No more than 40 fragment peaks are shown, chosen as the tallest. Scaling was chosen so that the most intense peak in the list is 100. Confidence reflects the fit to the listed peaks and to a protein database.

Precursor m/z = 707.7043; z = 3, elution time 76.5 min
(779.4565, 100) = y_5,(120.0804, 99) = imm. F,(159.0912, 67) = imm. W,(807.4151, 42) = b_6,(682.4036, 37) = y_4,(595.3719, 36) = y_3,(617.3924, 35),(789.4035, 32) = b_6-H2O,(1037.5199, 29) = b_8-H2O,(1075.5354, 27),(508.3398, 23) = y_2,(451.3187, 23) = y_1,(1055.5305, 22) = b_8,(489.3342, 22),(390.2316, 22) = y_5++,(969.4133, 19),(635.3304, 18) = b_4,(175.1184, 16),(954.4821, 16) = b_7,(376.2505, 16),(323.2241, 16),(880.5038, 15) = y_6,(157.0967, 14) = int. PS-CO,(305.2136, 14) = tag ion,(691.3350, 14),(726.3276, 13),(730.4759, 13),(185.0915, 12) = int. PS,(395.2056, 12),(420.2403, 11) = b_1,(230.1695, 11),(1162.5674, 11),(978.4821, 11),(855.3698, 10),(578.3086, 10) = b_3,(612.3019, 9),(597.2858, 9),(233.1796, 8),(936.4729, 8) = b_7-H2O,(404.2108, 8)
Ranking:
- (tmtpro)-DASGATFTWTPSSGK(tmtpro) (prob. 99%)
Modifications: a TMTpro tag on the N-terminus and a TMTpro tag on K15 | Molecular formula: C82[13C]14H147N19[15N]4O30 | Theoretical neutral mass: 2120.1035 Da | Error: -5.9 ppm | Bond coverage: 12 of 14 | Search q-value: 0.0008 | Residues the ladder does not order: A2-S3, A5-T6

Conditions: Taxon: Homo sapiens. The enzyme used for digestion was trypsin. Precursors were fragmented using HCD; instrument: Orbitrap Exploris 480.